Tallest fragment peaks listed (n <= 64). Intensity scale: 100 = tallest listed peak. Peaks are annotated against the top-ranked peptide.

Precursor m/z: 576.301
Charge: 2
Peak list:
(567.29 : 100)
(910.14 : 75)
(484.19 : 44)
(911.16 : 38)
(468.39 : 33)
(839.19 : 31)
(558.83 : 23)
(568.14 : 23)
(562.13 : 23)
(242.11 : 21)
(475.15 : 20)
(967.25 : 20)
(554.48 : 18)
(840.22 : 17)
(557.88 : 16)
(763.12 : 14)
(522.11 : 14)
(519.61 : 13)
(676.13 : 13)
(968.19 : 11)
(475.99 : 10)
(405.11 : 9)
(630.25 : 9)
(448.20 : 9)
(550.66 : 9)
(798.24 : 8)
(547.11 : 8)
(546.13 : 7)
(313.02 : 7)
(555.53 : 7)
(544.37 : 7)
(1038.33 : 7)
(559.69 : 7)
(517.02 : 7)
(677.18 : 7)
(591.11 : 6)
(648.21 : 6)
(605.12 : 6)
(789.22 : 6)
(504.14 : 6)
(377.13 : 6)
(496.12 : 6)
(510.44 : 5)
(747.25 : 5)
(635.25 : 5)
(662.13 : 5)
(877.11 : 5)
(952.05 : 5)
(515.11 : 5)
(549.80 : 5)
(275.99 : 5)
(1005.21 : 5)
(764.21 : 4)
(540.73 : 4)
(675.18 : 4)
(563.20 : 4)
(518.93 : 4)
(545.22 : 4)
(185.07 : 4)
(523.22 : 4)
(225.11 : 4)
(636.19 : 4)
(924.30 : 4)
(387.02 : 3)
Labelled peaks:
y2: 275.99
y3: 405.11
y4: 504.14
y6: 676.13
y7: 839.19
y8: 967.25
y8^2: 484.19
y9: 1038.33
y9^2: 519.61
b2: 185.07
b3: 313.02
b6: 648.21
b7: 747.25
b9: 1005.21
y3-18: 387.02
y8-18^2: 475.15
b6-18: 630.25
a4: 448.20
p-18^2: 567.29
y6 isotope: 677.18
y7 isotope: 840.22
y8 isotope: 968.19
Peptide matches:
  IAQYTAVEEK: 99%
Chemical formula: C51H82N12O18
Theoretical neutral mass: 1150.5870 Da
Share of listed intensity explained: 43%
Cleavages seen: 8 of 9
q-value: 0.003

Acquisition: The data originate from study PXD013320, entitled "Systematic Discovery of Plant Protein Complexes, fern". Biological source: Ceratopteris richardii. The sample: run type: fraction series; material: frond extract; extract: native extract, size exclusion chromatography. The sample was digested using trypsin. Data acquired on Orbitrap Fusion. The fragment scans are low resolution (about ±0.5 m/z).